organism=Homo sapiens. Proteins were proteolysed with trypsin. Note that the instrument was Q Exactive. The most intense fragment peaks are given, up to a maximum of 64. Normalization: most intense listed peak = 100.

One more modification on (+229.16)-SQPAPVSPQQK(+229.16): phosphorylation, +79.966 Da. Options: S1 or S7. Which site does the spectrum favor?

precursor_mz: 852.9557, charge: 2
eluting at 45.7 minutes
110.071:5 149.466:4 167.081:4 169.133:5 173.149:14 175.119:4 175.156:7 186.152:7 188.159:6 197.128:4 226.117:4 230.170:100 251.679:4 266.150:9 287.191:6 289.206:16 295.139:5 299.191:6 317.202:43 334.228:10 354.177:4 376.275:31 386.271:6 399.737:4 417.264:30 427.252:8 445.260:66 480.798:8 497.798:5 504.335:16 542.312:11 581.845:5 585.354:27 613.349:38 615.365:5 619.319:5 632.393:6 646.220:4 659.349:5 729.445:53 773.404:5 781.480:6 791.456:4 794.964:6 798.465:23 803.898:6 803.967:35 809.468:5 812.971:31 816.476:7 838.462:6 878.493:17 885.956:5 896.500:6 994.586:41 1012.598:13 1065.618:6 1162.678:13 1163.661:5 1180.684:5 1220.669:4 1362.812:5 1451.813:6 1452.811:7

The modification resides on S7; written in full, (+229.16)-SQPAPVS(+79.97)PQQK(+229.16). Judged by b1+ at 317.202, b2+ at 445.260 and b4+ at 613.349, the fit is to S7 and not to S1.

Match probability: 99%
Annotation: tag ion at 230.170, b2+ at 445.260, y4+ at 729.445, b1+ at 317.202, y7-H3PO4+ at 994.586, b4+ at 613.349, parent-H3PO4++ at 803.967, y1+ at 376.275, a2+ at 417.264, a4+ at 585.354, y5-H3PO4+ at 798.465, b7-H3PO4+ at 878.493, y2+ at 504.335, a1+ at 289.206, y9-H3PO4+ at 1162.678, b3+ at 542.312, internal-PAP at 266.150, b2-H2O+ at 427.252, y3+ at 632.393, y8-H3PO4+ at 1065.618, a6+ at 781.480, y3-NH3+ at 615.365, b6+ at 809.468, internal-PV-CO at 169.133, y9-H3PO4++ at 581.845, y7-H3PO4++ at 497.798, internal-PQQ at 354.177, internal-PV at 197.128, y5-H3PO4++ at 399.737, internal-QP at 226.117, b6-H2O+ at 791.456